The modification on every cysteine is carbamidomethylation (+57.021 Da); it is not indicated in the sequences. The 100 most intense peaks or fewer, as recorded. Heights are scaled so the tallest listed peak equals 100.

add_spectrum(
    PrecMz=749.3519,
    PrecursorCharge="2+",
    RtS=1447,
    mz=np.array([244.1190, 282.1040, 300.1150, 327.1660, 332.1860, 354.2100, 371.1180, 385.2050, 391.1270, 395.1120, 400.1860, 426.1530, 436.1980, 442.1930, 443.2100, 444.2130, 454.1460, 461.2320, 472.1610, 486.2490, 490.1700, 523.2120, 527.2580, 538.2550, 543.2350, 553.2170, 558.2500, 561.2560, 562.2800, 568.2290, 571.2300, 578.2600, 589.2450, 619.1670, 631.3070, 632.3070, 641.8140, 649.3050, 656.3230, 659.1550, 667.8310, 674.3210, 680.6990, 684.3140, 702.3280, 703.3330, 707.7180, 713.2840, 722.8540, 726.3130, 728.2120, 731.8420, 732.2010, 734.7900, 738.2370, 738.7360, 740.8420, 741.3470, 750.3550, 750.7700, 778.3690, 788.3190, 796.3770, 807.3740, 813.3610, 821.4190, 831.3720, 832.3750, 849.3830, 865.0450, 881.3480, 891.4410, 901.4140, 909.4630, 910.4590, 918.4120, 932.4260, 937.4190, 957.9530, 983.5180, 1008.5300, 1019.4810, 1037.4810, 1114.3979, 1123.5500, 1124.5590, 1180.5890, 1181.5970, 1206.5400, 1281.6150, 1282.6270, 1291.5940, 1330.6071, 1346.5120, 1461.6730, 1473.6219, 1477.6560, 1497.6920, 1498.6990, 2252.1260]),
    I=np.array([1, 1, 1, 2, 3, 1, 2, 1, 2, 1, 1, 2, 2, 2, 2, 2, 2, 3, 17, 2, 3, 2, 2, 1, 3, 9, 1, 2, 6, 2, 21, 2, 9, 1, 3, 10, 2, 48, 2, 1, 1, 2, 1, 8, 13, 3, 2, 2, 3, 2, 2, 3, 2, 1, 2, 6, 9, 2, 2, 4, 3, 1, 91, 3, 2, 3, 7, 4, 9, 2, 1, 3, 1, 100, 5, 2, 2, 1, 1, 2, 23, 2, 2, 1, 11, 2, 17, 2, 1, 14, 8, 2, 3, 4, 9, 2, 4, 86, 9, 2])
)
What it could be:
1) ESTGDVLFSTEGQK, probability 99%
Modified residues: none; Elemental formula: C63H100N16O26; Monoisotopic mass: 1496.6995 Da; Mass error: -6.8 ppm; Intensity explained: 80%; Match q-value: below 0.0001
Matched peaks:
ion	m/z
b3-H2O	300.1150
y3	332.1860
int. GDVL	385.2050
y4	461.2320
b5-H2O	472.1610
b5	490.1700
y5	562.2800
b6-H2O	571.2300
b6	589.2450
y6-H2O	631.3070
y12-H2O++	632.3070
y6	649.3050
b7-H2O	684.3140
b7	702.3280
b7 M+1	703.3330
precursor-NH3++	740.8420
precursor-NH3++ M+1	741.3470
y7-H2O	778.3690
y7	796.3770
b8-H2O	831.3720
b8-H2O M+1	832.3750
b8	849.3830
y8-H2O	891.4410
y8	909.4630
y8 M+1	910.4590
b9-H2O	918.4120
y9	1008.5300
b10-H2O	1019.4810
b10	1037.4810
y10	1123.5500
y10 M+1	1124.5590
y11	1180.5890
y11 M+1	1181.5970
y12	1281.6150
y12 M+1	1282.6270
precursor	1497.6920
precursor M+1	1498.6990

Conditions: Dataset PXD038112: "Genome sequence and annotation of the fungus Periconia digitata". Organism(s): Periconia digitata. Sample conditions: strain: Y3 (CNCM I-4278); material: mycelium. Proteolytic enzyme: trypsin. These spectra were measured on timsTOF Pro.